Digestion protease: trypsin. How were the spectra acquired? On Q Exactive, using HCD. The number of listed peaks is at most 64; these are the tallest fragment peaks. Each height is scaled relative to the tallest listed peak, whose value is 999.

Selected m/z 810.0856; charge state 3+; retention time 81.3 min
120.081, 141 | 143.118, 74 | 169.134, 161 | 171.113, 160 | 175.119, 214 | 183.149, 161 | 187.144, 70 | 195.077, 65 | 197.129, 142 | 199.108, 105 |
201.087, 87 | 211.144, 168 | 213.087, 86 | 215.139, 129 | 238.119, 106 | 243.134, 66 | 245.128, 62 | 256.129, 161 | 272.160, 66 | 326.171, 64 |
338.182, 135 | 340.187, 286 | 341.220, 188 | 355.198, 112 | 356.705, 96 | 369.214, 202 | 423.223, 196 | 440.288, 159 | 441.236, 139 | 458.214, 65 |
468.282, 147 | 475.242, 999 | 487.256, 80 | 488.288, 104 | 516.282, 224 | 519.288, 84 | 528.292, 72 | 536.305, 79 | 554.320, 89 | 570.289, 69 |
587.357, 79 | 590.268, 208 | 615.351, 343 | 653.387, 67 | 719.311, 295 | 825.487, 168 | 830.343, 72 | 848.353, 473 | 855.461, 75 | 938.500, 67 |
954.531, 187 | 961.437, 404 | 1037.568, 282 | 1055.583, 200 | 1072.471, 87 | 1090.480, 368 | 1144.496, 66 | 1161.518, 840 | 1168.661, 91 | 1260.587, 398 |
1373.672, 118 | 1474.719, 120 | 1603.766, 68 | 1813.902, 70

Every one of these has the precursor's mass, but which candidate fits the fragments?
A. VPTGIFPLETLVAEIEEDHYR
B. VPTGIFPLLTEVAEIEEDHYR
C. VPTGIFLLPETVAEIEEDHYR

It's A: VPTGIFPLETLVAEIEEDHYR.

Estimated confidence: good, 95%
Annotated peaks: 120.081 -> Imm-F | 143.118 -> int(GI-28) | 169.134 -> a(2) | 171.113 -> int(GI) | 175.119 -> y(1) | 183.149 -> int(PL-28) | 187.144 -> int(TL-28) | 197.129 -> b(2) | 199.108 -> int(PT) | 201.087 -> int(AE) | 211.144 -> int(PL) | 215.139 -> int(TL) | 238.119 -> int(PTG-18) | 243.134 -> int(LE) | 245.128 -> int(FP) | 256.129 -> int(PTG) | 272.160 -> int(TGI) | 338.182 -> y(2) | 340.187 -> int(PLE) | 355.198 -> b(4) | 369.214 -> int(PTGI) | 440.288 -> a(5) | 441.236 -> int(PLET) | 458.214 -> y(3)-17 | 468.282 -> b(5) | 475.242 -> y(3) | 487.256 -> int(FPLE) | 516.282 -> int(PTGIF) | 554.320 -> int(PLETL) | 587.357 -> a(6) | 590.268 -> y(4) | 615.351 -> b(6) | 653.387 -> int(PLETLV) | 719.311 -> y(5) | 825.487 -> b(8) | 830.343 -> y(6)-18 | 848.353 -> y(6) | 954.531 -> b(9) | 961.437 -> y(7) | 1037.568 -> b(10)-18 | 1055.583 -> b(10) | 1072.471 -> y(8)-18 | 1090.480 -> y(8) | 1144.496 -> y(9)-17 | 1161.518 -> y(9) | 1168.661 -> b(11) | 1260.587 -> y(10) | 1373.672 -> y(11) | 1474.719 -> y(12) | 1603.766 -> y(13) | 1813.902 -> y(15)